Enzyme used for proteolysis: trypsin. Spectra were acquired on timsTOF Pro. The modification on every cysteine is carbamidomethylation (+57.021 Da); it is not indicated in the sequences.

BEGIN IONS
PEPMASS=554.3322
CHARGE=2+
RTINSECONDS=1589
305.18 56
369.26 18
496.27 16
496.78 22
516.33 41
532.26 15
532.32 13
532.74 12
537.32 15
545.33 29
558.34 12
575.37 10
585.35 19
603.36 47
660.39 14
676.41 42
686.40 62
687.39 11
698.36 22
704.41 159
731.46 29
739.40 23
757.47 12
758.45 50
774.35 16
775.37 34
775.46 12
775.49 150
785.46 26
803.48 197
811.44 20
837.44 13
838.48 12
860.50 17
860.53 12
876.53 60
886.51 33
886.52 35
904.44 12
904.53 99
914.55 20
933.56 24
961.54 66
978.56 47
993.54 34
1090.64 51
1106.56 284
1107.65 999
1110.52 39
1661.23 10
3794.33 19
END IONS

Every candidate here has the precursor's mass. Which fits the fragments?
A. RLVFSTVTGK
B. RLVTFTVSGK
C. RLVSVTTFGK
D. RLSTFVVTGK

A, namely RLVFSTVTGK. The counts of b and y ions that match are 10 for A, 5 for B, 5 for C and 6 for D.

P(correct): 99%
Assignments:
1107.65,p
803.48,b7
704.41,b6
775.49,a7
904.53,b8
961.54,b9
686.40,b6-H2O
876.53,a8
305.18,y3
603.36,b5
676.41,a6
516.33,b4
886.52,b8-H2O
545.33,p-H2O++
933.56,a9
739.40,y7
585.35,b5-H2O
369.26,b3
838.48,y8
687.39,b6-NH3
575.37,a5